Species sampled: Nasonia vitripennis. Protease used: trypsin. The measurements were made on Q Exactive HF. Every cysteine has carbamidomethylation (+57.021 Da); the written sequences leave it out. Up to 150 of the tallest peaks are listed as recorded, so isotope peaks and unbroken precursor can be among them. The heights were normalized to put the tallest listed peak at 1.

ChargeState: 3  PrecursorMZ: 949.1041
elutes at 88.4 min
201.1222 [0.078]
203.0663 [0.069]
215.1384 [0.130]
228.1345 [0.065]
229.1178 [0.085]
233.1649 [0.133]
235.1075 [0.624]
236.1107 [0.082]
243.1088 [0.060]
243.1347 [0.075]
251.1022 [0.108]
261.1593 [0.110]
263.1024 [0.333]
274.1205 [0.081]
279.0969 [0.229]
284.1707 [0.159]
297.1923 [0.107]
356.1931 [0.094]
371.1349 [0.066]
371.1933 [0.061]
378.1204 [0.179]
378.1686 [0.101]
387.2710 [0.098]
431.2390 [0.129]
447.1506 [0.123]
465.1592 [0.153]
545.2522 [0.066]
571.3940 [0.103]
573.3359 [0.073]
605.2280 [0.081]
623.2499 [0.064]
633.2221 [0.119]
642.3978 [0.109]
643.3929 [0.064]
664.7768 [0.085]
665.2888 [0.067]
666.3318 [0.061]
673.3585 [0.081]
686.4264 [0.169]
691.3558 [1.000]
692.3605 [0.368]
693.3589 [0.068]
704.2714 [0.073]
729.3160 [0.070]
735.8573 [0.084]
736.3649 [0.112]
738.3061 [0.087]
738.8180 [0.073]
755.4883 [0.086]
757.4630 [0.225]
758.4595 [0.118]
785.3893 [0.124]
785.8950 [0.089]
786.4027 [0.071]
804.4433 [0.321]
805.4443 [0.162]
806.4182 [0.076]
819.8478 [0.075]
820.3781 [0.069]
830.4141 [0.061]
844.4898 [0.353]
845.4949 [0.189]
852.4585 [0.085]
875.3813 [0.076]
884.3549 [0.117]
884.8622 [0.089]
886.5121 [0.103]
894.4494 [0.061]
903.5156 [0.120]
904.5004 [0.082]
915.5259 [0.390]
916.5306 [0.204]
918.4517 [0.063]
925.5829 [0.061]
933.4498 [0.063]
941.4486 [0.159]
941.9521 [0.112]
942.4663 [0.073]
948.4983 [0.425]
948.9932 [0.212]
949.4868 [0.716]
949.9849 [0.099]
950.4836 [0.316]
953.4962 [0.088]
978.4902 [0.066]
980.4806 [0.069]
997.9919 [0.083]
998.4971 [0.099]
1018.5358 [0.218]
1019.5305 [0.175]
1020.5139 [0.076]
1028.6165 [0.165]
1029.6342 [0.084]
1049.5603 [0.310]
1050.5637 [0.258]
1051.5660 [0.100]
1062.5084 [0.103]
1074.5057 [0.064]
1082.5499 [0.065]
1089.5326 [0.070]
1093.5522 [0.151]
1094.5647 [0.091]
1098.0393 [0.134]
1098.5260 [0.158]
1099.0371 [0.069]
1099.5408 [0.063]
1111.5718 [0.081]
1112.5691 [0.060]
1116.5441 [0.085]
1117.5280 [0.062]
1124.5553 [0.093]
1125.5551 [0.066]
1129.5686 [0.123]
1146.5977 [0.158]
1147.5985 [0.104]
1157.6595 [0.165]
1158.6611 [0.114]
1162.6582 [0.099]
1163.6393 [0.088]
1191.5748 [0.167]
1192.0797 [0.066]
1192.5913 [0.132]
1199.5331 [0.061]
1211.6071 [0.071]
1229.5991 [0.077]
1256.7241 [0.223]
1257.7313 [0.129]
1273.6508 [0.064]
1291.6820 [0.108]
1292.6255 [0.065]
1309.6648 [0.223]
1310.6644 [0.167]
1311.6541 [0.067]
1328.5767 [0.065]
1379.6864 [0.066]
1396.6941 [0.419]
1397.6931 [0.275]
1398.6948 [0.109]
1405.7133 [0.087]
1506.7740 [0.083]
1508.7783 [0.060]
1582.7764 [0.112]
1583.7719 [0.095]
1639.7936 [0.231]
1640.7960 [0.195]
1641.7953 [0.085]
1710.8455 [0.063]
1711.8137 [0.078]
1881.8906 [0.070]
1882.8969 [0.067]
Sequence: DFDSWAELGNAGWSYQDVLPYFHK [very strong]
PTMs: none; Intensity explained: 42%; Cleavages seen: 18 of 23; Taxon: Nasonia vitripennis
Labelled peaks: int DS 203.0663; int EL-CO 215.1384; a(2) 235.1075; a(2) iso1 236.1107; int GNA 243.1088; int EL 243.1347; int SY 251.1022; b(2) 263.1024; int SW 274.1205; y(2) 284.1707; int LGNA 356.1931; int AELG 371.1933; y(3) 431.2390; b(4)-H2O 447.1506; b(4) 465.1592; int PYFH 545.2522; b(5)-H2O 633.2221; y(5) 691.3558; y(5) iso1 692.3605; y(5) iso2 693.3589; b(6)-H2O 704.2714; y(6) 804.4433; y(6) iso1 805.4443; y(7) 903.5156; y(16)++ 941.4486; y(16)++ iso1 941.9521; y(17)++ 997.9919; y(17)++ iso1 998.4971; y(8) 1018.5358; y(8) iso1 1019.5305; y(18)++ 1062.5084; y(19)-NH3++ 1089.5326; y(19)++ 1098.0393; y(9)-NH3 1129.5686; y(9) 1146.5977; y(9) iso1 1147.5985; y(10)-NH3 1292.6255; y(10) 1309.6648; y(10) iso1 1310.6644; y(11)-NH3 1379.6864; y(11) 1396.6941; y(11) iso1 1397.6931; y(11) iso2 1398.6948; y(12) 1582.7764; y(12) iso1 1583.7719; y(13) 1639.7936; y(13) iso1 1640.7960; y(13) iso2 1641.7953; y(14) 1710.8455; y(16) 1881.8906; y(16) iso1 1882.8969